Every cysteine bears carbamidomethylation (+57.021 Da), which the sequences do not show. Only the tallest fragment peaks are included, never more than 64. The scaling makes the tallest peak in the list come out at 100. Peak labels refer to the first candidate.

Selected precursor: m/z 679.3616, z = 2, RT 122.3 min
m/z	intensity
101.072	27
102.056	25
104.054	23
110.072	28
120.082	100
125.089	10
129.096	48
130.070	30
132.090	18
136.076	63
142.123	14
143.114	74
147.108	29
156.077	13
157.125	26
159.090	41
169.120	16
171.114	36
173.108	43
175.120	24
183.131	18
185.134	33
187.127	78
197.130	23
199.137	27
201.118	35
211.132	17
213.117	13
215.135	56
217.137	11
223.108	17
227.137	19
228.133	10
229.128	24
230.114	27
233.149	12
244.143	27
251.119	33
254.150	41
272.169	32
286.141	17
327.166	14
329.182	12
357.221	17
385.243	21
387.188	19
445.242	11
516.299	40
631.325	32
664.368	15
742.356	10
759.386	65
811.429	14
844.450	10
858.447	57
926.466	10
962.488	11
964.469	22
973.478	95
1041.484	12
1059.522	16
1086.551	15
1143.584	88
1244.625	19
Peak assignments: 101.072: imm. Q | 104.054: imm. M | 175.120: y1 | 197.130: b2-H2O | 215.135: b2 | 254.150: b3-H2O | 272.169: y2 | 286.141: internal GLD | 385.243: b4 | 387.188: internal TGLD | 516.299: y4 | 631.325: y5 | 742.356: y6-NH3 | 759.386: y6 | 858.447: y7 | 973.478: b9 | 1086.551: b10 | 1143.584: y10 | 1244.625: y11
ID: LTGLDVQDMLPR - 99%
Chemical formula: C58H100N16O19S
Error: +1.1 ppm
From protein: Carbonic anhydrase 6 (CA6, P23280)
Species: Homo sapiens
Peptide ends: one end was not made by the enzyme

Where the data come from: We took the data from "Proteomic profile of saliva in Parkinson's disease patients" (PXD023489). The analysed material came from Homo sapiens. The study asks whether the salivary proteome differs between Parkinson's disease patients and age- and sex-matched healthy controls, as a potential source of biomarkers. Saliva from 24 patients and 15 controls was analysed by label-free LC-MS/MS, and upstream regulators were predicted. Sample details: material: saliva. Peptides were produced with trypsin as the protease. The instrument used was Q Exactive.